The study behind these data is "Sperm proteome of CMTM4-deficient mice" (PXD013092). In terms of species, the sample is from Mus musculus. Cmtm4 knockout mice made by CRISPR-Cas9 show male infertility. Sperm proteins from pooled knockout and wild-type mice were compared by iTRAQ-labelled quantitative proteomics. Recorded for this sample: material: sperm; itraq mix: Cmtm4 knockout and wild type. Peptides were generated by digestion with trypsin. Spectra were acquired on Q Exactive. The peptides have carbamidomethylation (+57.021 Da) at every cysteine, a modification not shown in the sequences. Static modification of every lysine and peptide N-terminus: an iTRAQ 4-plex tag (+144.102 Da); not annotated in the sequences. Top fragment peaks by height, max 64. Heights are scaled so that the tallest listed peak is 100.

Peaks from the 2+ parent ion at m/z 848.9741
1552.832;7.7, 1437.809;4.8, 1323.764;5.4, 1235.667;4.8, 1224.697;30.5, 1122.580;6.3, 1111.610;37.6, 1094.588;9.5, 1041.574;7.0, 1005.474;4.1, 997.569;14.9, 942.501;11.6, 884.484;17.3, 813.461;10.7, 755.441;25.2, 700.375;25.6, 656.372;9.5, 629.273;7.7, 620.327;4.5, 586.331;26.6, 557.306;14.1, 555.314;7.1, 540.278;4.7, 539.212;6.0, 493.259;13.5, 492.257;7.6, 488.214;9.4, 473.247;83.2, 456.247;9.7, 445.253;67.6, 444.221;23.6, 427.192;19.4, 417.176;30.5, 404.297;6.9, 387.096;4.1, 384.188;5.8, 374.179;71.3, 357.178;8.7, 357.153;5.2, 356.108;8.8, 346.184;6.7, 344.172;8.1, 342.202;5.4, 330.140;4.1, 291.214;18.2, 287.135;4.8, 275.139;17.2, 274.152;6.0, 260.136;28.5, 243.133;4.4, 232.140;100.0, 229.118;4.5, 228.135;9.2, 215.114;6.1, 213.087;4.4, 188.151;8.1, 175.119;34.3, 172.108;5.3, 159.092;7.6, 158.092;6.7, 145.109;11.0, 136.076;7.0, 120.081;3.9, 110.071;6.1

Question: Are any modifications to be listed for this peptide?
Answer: Negative.

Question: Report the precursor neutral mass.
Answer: By the relation M = (m/z − 1.00728) × 2, M is 1695.934 Da.

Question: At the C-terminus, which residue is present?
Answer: The residue is arginine (R).

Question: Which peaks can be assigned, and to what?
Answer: {"175.119": "y1 +R", "232.140": "y2 +G", "444.221": "y4 +PD", "557.306": "y5 +L", "656.372": "y6 +V", "755.441": "y7 +V", "884.484": "y8 +E", "997.569": "y9 +L", "1111.610": "y10 +N", "1224.697": "y11 +I", "1323.764": "y12 +V", "1437.809": "y13 +N", "260.136": "b1 +D", "374.179": "b2 +N", "473.247": "b3 +V", "586.331": "b4 +I", "700.375": "b5 +N", "813.461": "b6 +L", "942.501": "b7 +E", "1041.574": "b8 +V", "158.092": "y1-NH3", "215.114": "y2-NH3", "330.140": "y3-NH3", "427.192": "y4-NH3", "540.278": "y5-NH3", "1094.588": "y10-NH3", "357.153": "b2-NH3", "346.184": "a2", "445.253": "a3", "213.087": "PD internal", "228.135": "IN internal", "229.118": "EV internal", "243.133": "LE internal", "342.202": "LEV internal", "357.178": "NLE internal", "456.247": "NLEV internal", "145.109": "intact tag"}

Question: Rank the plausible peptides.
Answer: {"DNVINLEVVLPDGR": "almost certain, 99%"}

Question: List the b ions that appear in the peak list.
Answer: b1, b2, b3, b4, b5, b6, b7 and b8.